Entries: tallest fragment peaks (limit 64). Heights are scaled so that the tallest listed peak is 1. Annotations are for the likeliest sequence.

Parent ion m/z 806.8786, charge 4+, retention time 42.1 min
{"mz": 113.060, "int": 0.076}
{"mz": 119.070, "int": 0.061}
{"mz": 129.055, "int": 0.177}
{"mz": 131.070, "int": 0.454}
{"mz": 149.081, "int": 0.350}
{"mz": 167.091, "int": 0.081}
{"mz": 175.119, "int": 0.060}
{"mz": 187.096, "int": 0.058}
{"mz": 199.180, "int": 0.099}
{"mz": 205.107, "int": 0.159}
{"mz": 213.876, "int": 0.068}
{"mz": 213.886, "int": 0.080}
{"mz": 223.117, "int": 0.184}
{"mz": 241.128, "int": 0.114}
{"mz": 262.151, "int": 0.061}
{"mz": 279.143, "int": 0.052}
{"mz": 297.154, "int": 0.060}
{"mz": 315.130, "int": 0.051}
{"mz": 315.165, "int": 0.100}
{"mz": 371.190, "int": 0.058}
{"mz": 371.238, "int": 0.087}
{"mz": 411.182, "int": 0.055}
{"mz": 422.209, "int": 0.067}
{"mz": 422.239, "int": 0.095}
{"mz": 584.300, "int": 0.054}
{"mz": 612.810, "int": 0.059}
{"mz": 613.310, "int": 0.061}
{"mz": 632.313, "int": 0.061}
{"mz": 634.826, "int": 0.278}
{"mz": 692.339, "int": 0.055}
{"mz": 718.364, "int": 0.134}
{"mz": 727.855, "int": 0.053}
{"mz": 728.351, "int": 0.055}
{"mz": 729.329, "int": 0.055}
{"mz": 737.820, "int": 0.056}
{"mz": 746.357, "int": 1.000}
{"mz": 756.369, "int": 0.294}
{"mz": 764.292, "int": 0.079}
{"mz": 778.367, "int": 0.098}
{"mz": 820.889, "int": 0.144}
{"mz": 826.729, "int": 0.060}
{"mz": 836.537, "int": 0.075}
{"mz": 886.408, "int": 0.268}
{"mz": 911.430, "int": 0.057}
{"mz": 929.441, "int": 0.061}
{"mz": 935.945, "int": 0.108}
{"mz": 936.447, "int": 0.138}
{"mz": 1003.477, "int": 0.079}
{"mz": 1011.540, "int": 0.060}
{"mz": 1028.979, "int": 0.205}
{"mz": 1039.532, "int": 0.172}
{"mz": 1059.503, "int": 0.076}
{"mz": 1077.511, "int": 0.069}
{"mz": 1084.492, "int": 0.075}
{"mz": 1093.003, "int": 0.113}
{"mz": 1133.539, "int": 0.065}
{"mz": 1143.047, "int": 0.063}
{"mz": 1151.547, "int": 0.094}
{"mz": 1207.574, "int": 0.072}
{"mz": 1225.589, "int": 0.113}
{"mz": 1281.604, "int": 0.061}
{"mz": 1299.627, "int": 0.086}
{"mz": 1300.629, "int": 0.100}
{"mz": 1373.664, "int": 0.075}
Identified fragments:
175.119	y1 +R
371.238	y3 +PV
634.826	y12++
692.339	y13++ +D
727.855	y14++ +A
756.369	y15++ +G
820.889	y16++ +E
886.408	y17++ +M
935.945	y18++ +V
1028.979	y20++ +GE
1093.003	y21++ +Q
826.729	y24+++ +PPV
632.313	b5
746.357	b6 +N
422.209	b7++ +P
1039.532	b9 +PV
584.300	b10++ +Q
612.810	b11++ +G
1084.492	y21-NH3++
1133.539	y22-H2O++
119.070	b2-NH3++
728.351	b6-H2O
729.329	b6-NH3
1207.574	b11-NH3
718.364	a6
1011.540	a9
315.130	QGE internal
422.239	PPVQ internal
613.310	b11++ M+1
936.447	y18++ M+1
What it could be:
1. RPQYSNPPVQGEVMEGADNQGAGEQGRPVR selected as M+1	good
2. RPQYSNPPVQ(+0.98)GEVMEGADNQGAGEQGRPVR	speculative
Modified residues: none
Calculated mass: 3222.5225 Da
Intensity explained: 53%
Bonds covered: 15 of 29
Protein: Y-box-binding protein 1 (YBX1, P67809)
Protein's organism: Homo sapiens
Measured neutral mass: 3223.485 Da (M+1 peak)
Order not shown by the fragments: R1-S5, P8-V9, N19-R27, P28-V29

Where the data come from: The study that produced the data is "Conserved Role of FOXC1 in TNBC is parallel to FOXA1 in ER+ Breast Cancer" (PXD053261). The sample comes from Homo sapiens. Experimental condition: strain: BT-549; material: cells (chromatin lysate); health: triple-negative breast cancer; medium: RPMI 1640 with 10% FBS; treatment: anti-FOXC1 pull-down; extract: RIME immunoprecipitation, on-bead tryptic digest. Digested with trypsin. MS2 spectra: HCD, acquired on Q Exactive HF.